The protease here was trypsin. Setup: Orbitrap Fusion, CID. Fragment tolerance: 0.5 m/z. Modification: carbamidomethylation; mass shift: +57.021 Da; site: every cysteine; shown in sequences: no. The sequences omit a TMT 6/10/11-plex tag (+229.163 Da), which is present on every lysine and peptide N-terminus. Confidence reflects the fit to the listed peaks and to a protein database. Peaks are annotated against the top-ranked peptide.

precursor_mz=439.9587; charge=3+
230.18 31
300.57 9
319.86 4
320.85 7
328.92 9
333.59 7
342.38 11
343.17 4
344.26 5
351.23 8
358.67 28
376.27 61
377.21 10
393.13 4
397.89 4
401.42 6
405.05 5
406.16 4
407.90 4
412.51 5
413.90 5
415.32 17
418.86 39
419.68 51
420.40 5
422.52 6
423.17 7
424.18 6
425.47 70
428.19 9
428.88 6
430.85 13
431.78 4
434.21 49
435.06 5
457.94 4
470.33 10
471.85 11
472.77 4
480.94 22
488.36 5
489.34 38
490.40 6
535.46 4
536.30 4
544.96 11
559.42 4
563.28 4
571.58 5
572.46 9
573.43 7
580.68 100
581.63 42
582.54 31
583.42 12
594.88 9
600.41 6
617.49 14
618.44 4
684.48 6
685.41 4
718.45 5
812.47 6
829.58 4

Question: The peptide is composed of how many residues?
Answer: Its length is 7 residues.

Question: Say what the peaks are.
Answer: y1 +K (376.27), y2 +I (489.34), y3 +Q (617.49), y4 +T (718.45), b5 (829.58), b5++ (415.32), b6++ +I (471.85), b2-NH3 (470.33), b4-H2O++ (342.38), a3 (572.46), p-H2O+++ (434.21), y1 isotope (377.21), y2 isotope (490.40), y3 isotope (618.44)

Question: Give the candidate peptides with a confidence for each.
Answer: RTLTQIK (95%)

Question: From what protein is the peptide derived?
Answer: Deoxynucleotidyltransferase terminal-interacting protein 2 (DNTTIP2, Q5QJE6), residues 590 to 596.